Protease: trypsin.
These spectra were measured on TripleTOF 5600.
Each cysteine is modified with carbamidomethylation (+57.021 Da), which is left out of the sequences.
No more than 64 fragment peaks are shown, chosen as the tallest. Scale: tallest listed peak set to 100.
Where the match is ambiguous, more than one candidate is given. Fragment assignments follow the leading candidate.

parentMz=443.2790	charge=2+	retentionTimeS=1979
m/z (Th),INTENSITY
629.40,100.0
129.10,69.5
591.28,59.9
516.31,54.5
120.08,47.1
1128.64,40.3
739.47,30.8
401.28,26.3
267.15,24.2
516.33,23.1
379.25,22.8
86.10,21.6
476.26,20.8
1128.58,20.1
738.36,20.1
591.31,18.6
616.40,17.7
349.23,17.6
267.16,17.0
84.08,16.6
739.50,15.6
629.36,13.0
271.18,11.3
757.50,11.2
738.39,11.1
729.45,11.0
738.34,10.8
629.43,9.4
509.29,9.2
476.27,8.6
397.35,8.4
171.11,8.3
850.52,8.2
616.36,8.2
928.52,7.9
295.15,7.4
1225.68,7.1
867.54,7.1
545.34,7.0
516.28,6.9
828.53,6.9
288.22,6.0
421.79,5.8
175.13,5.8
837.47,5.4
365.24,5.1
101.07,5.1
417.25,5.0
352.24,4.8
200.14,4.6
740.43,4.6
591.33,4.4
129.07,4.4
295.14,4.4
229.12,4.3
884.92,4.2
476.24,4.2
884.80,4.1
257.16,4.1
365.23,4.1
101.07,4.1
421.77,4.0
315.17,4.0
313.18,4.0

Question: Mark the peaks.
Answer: 401.28 [y3 +ILR], 516.31 [y4 +D], 629.40 [y5 +I], 757.50 [y6 +K], 379.25 [y6²⁺], 828.53 [y7 +A], 129.07 [b2 +GA], 257.16 [b3 +K], 739.47 [y6-H2O], 352.24 [b4-H2O], 101.07 [a2], 86.10 [imm(L/I)]

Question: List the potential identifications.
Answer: GAKIDILR
P(correct): 99%

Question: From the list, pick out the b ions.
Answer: b2 and b3.